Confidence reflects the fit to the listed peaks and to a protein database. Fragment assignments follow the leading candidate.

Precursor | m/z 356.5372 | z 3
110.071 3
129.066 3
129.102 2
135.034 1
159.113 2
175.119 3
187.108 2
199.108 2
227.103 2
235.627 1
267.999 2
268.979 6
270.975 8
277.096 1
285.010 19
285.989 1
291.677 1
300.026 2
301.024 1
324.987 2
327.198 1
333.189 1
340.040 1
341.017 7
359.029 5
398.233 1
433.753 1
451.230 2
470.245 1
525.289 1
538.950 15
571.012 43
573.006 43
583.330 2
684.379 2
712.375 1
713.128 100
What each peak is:
175.119  y1 +R
333.189  y3 +AS
470.245  y4 +H
235.627  y4 2+
583.330  y5 +I
684.379  y6 +T
110.071  immonium H
Peptide: KPSATIHASR
P(correct): 0.90
Not ruled out: none in contention
Calculated mass: 1066.5883 Da; Precursor error: +1.3 ppm; Share of listed intensity explained: 4%; Bonds covered: 5 of 9; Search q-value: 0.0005; Taxon: Homo sapiens; Measured neutral mass: 1066.590 Da; Order taken from the database: K1-A4, A8-S9

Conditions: The origin of the sample is Homo sapiens. The sample: material: primary tumor tissue (colon); clinical group: colorectal adenocarcinoma; extract: HLA class I peptides (W6/32 immunoprecipitation). The peptides were measured without protease digestion. The peptides were measured on Orbitrap Ascend.